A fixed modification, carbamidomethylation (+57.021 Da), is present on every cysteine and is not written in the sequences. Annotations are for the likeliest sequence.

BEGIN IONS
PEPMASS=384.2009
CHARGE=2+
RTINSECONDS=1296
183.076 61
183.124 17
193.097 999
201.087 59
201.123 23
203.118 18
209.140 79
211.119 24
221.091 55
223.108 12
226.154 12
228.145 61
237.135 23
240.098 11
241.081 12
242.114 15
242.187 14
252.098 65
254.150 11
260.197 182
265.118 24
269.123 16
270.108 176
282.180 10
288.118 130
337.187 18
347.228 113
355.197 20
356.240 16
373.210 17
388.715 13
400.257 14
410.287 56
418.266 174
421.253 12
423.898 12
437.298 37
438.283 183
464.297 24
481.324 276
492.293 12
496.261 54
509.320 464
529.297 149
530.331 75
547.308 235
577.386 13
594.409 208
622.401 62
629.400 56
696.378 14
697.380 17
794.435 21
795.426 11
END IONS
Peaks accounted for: 183.076 [internal EA-H2O], 193.097 [a2], 201.087 [internal EA], 201.123 [y4-NH3++], 221.091 [b2], 242.187 [y2-H2O], 260.197 [y2], 270.108 [internal EAS-H2O], 288.118 [internal EAS], 347.228 [y3], 400.257 [y4-H2O], 418.266 [y4], 529.297 [y5-H2O], 547.308 [y5]
Likeliest peptide: GYEASLK
ID confidence: almost certain, 99%
Elemental formula: C34H54N8O12
Monoisotopic mass: 766.3861 Da
Mass error: +1.5 ppm
Intensity explained: 53%
Bond coverage: 4 of 6
Protein: Uncharacterized protein (LMXM_22_0730, E9AVQ7)
Protein positions: 364-370

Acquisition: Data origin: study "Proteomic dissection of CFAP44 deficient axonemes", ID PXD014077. The sample under study is from Leishmania mexicana MHOM/GT/2001/U1103. Conditions of this sample: strain: MHOM/GT/2001/U1103 Cas9 T7; material: flagellar skeletons (axonemes) of promastigotes; genotype: parental (Cas9 T7); extract: detergent- and salt-insoluble flagellar skeleton fraction. For digestion, trypsin was used. The instrument in this experiment was Q Exactive; ions were fragmented by HCD.